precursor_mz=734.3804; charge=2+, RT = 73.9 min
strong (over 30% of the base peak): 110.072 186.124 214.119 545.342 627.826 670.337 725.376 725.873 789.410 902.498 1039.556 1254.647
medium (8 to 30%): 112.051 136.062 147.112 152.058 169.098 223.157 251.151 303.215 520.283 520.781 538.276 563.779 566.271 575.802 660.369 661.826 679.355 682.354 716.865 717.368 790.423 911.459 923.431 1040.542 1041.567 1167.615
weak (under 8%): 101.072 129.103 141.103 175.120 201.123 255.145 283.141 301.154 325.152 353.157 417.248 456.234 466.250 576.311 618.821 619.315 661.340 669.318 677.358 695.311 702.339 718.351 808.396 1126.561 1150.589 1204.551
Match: NVSQHLEDLERK
Confidence: 0.99
Other contenders: nothing close
Mods: none; Monoisotopic mass: 1466.7478 Da; Precursor error: -1.0 ppm; Cleavages seen: 10 of 11; Protein: Utrophin (UTRN, P46939); Residues: 782-793; Species: Homo sapiens; Neutral mass: 1466.746 Da; Residues the ladder does not order: L9-E10
Assigned peaks: 101.072 immonium Q; 110.072 immonium H; 129.103 y1-H2O; 147.112 y1; 186.124 a2; 214.119 b2; 223.157 internal HL-CO; 251.151 internal HL; 283.141 b3-H2O; 301.154 b3; 303.215 y2; 353.157 internal SQH; 520.283 y8++; 520.781 y8++ 13C; 538.276 a5; 545.342 y4; 566.271 b5; 575.802 y9-NH3++; 618.821 y10-H2O++; 619.315 y10-NH3++; 627.826 y10++; 660.369 y5; 677.358 y11++; 679.355 b6; 725.376 parent-H2O++; 725.873 parent-NH3++; 789.410 y6; 808.396 b7; 902.498 y7; 923.431 b8; 1039.556 y8; 1150.589 y9-NH3; 1167.615 y9; 1254.647 y10

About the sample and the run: Source organism: Homo sapiens. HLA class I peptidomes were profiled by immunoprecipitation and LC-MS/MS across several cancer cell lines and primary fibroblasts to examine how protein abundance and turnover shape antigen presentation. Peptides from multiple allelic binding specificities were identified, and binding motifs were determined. Sample conditions: material: cells; extract: HLA class I bound peptides (immunoprecipitation); fraction: SCX fraction 3. The technique used to fragment the peptides was HCD.